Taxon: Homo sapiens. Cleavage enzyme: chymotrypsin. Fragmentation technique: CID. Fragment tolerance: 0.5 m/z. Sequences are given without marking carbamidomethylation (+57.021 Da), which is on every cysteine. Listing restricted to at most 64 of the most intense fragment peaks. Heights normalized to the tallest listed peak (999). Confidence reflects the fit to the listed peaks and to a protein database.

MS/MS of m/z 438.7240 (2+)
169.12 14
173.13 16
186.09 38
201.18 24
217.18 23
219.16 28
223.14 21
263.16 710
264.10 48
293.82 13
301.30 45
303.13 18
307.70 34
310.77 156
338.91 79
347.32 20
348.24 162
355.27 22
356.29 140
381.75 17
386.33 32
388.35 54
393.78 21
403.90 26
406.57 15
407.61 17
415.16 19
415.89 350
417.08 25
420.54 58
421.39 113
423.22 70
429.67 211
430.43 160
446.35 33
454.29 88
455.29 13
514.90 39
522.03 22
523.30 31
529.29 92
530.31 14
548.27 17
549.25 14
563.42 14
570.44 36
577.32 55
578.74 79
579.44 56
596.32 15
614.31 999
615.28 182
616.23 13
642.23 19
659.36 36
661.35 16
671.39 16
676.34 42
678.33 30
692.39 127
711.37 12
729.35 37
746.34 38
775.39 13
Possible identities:
#1 TPRVCPF 0.99
Modified residues: only the fixed ones
Chemical formula: C39H61N11O10S
Calculated mass: 875.4324 Da
Explained intensity: 49%
Organism: Homo sapiens
Cleavage: one end was not made by the enzyme
Fragment assignments:
263.16: y2+
355.27: b3+
356.29: b6++
423.22: y3+
429.67: precursor-H2O++
454.29: b4+
455.29: b4+ isotope
614.31: b5+
615.28: b5+ isotope
678.33: y5+